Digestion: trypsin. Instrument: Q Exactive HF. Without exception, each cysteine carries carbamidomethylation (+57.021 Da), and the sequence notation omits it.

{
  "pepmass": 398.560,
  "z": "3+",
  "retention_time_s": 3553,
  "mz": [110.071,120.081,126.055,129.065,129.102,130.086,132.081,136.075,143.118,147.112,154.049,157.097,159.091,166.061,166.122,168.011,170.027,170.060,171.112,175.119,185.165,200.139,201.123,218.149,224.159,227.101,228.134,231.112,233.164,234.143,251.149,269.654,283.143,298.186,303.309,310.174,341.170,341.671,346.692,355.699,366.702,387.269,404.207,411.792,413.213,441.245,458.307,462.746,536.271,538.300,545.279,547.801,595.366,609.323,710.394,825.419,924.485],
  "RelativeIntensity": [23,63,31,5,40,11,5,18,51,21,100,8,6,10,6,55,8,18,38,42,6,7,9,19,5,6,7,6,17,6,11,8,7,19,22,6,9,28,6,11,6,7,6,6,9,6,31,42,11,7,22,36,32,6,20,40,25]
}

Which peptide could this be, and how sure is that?
VGIVDDHAIVR 99%

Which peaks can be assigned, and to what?
immonium H	110.071
a2	129.102
b2	157.097
y1	175.119
y5++	298.186
y6-H2O++	346.692
y6++	355.699
y3	387.269
b8++	404.207
y7++	413.213
y4	458.307
y8++	462.746
y10++	547.801
y5	595.366
y6	710.394
y7	825.419
y8	924.485

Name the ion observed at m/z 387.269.
It is y3 at m/z 387.269: the last 3 residues (IVR), charge 1+.

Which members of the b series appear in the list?
b2 and b8.